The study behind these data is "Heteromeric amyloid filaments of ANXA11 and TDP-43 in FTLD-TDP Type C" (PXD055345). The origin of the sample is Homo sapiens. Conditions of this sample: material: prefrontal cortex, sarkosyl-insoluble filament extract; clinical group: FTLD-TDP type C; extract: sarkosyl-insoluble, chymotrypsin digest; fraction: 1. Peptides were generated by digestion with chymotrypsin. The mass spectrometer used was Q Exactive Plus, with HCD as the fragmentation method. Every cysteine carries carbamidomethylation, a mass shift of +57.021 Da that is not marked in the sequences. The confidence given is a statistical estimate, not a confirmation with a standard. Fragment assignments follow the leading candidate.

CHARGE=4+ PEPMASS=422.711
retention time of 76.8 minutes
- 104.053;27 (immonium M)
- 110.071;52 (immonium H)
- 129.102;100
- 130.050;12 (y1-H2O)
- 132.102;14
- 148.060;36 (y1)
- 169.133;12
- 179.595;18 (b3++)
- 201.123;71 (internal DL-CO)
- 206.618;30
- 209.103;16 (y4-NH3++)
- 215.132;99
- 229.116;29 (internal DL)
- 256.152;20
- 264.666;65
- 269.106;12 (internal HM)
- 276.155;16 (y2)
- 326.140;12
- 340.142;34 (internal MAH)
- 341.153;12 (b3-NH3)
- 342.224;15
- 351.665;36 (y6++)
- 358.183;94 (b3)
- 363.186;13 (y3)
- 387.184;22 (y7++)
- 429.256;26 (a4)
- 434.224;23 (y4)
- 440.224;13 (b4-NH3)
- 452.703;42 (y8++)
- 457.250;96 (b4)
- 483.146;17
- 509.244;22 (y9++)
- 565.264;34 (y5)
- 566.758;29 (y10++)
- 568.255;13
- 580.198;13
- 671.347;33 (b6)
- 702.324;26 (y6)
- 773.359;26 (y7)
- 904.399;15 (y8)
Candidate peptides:
#1 SNRVVDLMAHMASKE (prob. 99%)
Mods: none
Elemental formula: C69H118N22O23S2
Theoretical neutral mass: 1686.8182 Da
Cleavages seen: 12 of 14